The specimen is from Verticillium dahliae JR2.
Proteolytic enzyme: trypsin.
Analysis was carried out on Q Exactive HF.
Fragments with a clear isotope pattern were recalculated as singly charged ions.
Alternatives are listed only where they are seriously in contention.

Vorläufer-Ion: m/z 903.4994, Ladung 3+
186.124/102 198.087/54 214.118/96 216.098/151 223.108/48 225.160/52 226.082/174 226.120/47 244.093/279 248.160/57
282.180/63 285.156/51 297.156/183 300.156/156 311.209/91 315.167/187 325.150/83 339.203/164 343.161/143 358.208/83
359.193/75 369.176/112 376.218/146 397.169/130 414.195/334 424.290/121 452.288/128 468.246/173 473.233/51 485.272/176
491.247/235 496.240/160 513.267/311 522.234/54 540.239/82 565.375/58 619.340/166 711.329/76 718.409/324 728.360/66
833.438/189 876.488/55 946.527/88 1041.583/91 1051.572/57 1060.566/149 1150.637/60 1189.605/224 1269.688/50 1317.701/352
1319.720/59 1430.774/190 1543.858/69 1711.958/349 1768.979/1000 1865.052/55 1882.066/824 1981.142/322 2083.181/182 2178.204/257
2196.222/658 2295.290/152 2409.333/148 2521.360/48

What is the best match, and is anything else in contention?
{"AVENVNTVIGPALIKENIDVKDQTK": "almost certain, 99%"}

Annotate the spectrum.
y2 (248.160); y3 (376.218); y4 (491.247); y5 (619.340); y6 (718.409); y7 (833.438); y8 (946.527); y9 (1060.566); y10 (1189.605); y11 (1317.701); y12 (1430.774); y13 (1543.858); y15 (1711.958); y16 (1768.979); y17 (1882.066); y18 (1981.142); y19^2 (1041.583); y20 (2196.222); y21 (2295.290); y22 (2409.333); y23^2 (1269.688); b3 (300.156); b4 (414.195); b5 (513.267); b7 (728.360); y3-H2O (358.208); y3-NH3 (359.193); y4-H2O (473.233); y16-NH3^2 (876.488); y17-NH3 (1865.052); y20-H2O (2178.204); y23-NH3 (2521.360); b4-NH3 (397.169); b5-NH3 (496.240); b7-NH3 (711.329); a5 (485.272); int(NV-CO) (186.124); int(NT-H2O) (198.087); int(NV) (214.118); int(NT) (216.098); int(EN-H2O) (226.082); int(GPA) (226.120); int(EN) (244.093); int(PAL) (282.180); int(VNT-H2O) (297.156); int(VNT) (315.167); int(VEN-H2O) (325.150); int(IGPA) (339.203); int(VEN) (343.161)

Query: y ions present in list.
y2, y3, y4, y5, y6, y7, y8, y9, y10, y11, y12, y13, y15, y16, y17, y18, y19, y20, y21, y22 and y23.

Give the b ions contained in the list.
b3, b4, b5 and b7.